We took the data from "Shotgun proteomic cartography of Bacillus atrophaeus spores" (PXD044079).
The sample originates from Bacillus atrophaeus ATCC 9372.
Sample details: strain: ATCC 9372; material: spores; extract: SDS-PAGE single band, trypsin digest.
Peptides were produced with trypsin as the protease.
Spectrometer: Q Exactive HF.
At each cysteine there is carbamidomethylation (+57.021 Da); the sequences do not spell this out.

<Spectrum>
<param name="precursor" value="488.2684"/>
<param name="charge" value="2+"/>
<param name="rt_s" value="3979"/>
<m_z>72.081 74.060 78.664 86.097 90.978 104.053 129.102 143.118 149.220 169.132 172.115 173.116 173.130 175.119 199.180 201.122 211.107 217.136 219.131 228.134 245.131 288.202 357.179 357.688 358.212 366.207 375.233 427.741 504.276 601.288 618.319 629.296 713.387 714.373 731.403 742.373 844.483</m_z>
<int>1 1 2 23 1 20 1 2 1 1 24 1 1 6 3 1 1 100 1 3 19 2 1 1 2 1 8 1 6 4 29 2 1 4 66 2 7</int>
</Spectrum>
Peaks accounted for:
ion	m/z
L/I immonium	86.097
M immonium	104.053
y1+	175.119
internal-SL	201.122
a2+	217.136
internal-LN	228.134
b2+	245.131
y2+	288.202
internal-LNE	357.179
y6-NH3++	357.688
b3+	358.212
y6++	366.207
y3+	375.233
y4+	504.276
y5-NH3+	601.288
y5+	618.319
y6-H2O+	713.387
y6-NH3+	714.373
y6+	731.403
y7+	844.483
Proposed peptide: MILNESLR
Probability correct: 99%
Alternatives: none found
Molecular formula: C41H74N12O13S; Precursor error: +0.4 ppm; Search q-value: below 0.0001; Protein: Bifunctional cytochrome P450/NADPH--P450 reductase (BATR1942_01195, A0ABN3Z921); Species: Bacillus atrophaeus; Neutral mass: 974.522 Da; Order not fixed by the main ion series: none